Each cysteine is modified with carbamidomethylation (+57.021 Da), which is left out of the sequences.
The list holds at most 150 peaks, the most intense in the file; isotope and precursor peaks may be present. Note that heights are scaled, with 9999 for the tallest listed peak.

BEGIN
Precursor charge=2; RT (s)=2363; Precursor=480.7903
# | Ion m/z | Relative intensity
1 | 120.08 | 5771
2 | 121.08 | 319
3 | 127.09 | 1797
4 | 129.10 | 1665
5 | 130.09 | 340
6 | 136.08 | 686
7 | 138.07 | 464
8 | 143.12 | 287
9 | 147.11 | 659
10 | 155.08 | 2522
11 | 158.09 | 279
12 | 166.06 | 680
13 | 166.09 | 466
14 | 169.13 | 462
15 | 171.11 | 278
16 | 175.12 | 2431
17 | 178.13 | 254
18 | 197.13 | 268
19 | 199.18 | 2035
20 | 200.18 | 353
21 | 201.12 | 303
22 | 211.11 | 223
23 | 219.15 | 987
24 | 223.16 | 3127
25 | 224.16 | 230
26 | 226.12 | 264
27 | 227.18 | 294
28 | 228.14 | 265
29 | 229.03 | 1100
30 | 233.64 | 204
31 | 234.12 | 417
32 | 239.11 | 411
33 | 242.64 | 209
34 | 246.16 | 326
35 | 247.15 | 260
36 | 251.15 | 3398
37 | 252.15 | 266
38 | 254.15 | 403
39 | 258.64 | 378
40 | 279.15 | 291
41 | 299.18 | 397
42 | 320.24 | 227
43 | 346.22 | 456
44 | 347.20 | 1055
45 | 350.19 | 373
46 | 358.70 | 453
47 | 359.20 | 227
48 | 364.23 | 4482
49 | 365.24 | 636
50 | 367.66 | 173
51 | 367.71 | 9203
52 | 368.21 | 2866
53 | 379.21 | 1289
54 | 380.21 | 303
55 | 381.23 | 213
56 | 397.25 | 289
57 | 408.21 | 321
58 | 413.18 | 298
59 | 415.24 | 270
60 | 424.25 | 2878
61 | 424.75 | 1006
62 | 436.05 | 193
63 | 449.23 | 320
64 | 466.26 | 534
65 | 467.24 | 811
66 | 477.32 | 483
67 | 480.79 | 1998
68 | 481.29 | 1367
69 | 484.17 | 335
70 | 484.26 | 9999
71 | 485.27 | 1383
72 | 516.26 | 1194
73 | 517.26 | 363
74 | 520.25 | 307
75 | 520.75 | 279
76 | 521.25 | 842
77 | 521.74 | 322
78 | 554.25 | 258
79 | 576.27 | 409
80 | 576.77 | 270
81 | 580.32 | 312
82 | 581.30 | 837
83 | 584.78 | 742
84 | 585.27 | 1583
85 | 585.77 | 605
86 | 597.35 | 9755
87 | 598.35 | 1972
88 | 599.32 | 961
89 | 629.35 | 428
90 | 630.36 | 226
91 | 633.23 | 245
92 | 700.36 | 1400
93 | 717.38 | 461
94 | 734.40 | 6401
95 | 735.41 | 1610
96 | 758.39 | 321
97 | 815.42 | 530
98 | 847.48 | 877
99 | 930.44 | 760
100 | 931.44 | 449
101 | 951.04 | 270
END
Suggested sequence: ILHIHTAR (confidence 99%)
Calculated monoisotopic mass: 959.5665 Da
Precursor mass error: -0.5 ppm
Bond coverage: 7 of 7
Termini: one end was not made by the enzyme
Annotation: 158.09 = y1-NH3+; 175.12 = y1+; 199.18 = a2+; 200.18 = a2+ 13C; 223.16 = internal-LH-CO; 224.16 = internal-LH-CO 13C; 227.18 = b2+; 234.12 = y4-NH3++; 239.11 = internal-HT; 242.64 = y4++; 246.16 = y2+; 251.15 = internal-LH; 252.15 = internal-LH 13C; 299.18 = y5++; 346.22 = b3-H2O+; 347.20 = y3+; 358.70 = y6-H2O++; 359.20 = y6-NH3++; 364.23 = b3+; 365.24 = b3+ 13C; 367.71 = y6++; 368.21 = y6++ 13C; 415.24 = y7-H2O++; 424.25 = y7++; 424.75 = y7++ 13C; 467.24 = y4-NH3+; 477.32 = b4+; 480.79 = p++; 484.26 = y4+; 485.27 = y4+ 13C; 580.32 = y5-NH3+; 597.35 = y5+; 598.35 = y5+ 13C; 717.38 = y6-NH3+; 734.40 = y6+; 735.41 = y6+ 13C; 847.48 = y7+

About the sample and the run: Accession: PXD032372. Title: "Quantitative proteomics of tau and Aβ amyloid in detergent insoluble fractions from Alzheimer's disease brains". Organism: Homo sapiens. Sarkosyl-insoluble pellets from frontal cortex of Alzheimer's disease brains were analysed by quantitative proteomics to measure amyloid-beta and tau peptides and their modifications. All runs are from AD brains; there is no control group. The sample: material: frontal cortex; clinical group: Alzheimer's disease. The digesting enzyme was trypsin. Acquisition: HCD on Orbitrap Eclipse.